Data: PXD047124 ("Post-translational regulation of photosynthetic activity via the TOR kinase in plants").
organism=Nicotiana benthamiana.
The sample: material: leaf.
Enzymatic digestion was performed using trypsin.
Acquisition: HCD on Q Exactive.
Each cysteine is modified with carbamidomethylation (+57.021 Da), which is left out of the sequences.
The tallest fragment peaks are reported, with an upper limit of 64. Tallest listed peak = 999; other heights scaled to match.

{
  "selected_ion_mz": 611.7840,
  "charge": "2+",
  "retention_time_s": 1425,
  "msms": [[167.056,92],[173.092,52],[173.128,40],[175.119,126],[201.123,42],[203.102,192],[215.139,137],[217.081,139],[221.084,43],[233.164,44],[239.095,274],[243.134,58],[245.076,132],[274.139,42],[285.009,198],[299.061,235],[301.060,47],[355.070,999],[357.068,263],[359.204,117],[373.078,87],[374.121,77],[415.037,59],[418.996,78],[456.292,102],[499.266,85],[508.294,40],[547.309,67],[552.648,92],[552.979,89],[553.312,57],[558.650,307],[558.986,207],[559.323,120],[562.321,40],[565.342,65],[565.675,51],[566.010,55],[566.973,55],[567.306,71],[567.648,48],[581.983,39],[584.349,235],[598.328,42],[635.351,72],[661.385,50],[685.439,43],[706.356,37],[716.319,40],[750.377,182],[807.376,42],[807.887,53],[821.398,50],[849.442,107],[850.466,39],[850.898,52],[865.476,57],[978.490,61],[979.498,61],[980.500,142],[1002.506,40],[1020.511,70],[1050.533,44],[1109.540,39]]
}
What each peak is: y1 175.119 | y3 359.204 | y5 635.351 | y6 750.377 | y7 849.442 | y8 978.490 | b2 245.076 | b3 374.121 | a2 217.081 | y8 isotope 979.498
Hits:
1) DEEVDYLPSR | 99%
Modifications: none | Formula: C52H79N13O21 | Matched intensity: 16% | Backbone bonds with an ion: 6 of 9 | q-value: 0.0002 | Neutral mass: 1221.553 Da | Residues the ladder does not order: D1-E2, Y6-L7, P8-S9
Probable second peptide in the scan: IEDGFVSTGGIK (2+, m/z 611.82): b2 243.134 | y6 562.321 | y7 661.385 | y9 865.476 | y10 980.500 | y11 1109.540